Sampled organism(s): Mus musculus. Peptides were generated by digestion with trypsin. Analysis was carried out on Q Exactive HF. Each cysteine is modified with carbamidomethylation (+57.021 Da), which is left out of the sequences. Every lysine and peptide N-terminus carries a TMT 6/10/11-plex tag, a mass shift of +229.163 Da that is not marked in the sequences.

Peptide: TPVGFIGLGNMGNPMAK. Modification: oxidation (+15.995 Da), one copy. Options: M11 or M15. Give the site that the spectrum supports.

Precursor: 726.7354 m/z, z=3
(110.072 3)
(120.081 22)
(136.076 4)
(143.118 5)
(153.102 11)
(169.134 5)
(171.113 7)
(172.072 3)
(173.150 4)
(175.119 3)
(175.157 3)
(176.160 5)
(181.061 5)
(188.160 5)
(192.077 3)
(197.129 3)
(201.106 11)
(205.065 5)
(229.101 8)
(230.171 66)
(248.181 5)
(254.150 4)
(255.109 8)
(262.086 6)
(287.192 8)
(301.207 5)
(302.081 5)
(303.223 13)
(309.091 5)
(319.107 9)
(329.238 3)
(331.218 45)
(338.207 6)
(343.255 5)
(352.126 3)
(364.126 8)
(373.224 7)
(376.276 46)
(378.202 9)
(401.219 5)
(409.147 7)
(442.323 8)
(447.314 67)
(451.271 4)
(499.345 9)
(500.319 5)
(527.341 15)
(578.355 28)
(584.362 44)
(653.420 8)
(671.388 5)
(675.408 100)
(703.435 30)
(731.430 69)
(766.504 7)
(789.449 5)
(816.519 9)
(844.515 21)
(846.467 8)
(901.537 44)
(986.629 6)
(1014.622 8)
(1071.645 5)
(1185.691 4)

The site is M11, and the peptide is written TPVGFIGLGNM[+15.9949]GNPMAK. M11 fits y3+ at 578.355, y4+ at 675.408 and y6+ at 846.467; the alternative, M15, fails to.

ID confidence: 0.99
Explained peaks: F immonium = 120.081, IG-CO internal = 143.118, PV-CO internal = 169.134, IG internal = 171.113, GN internal = 172.072, PV internal = 197.129, PM-CO internal = 201.106, M[+15.9949]G internal = 205.065, PM internal = 229.101, intact tag = 230.171, PVG internal = 254.150, NM[+15.9949] internal = 262.086, a1+ = 303.223, GNM[+15.9949] internal = 319.107, b1+ = 331.218, y4++ = 338.207, y1+ = 376.276, PVGF internal = 401.219, y2+ = 447.314, a3+ = 499.345, b3+ = 527.341, y3+ = 578.355, b4+ = 584.362, y4+ = 675.408, a5+ = 703.435, b5+ = 731.430, y5+ = 789.449, a6+ = 816.519, b6+ = 844.515, y6+ = 846.467, b7+ = 901.537, a8+ = 986.629, b8+ = 1014.622, b9+ = 1071.645, b10+ = 1185.691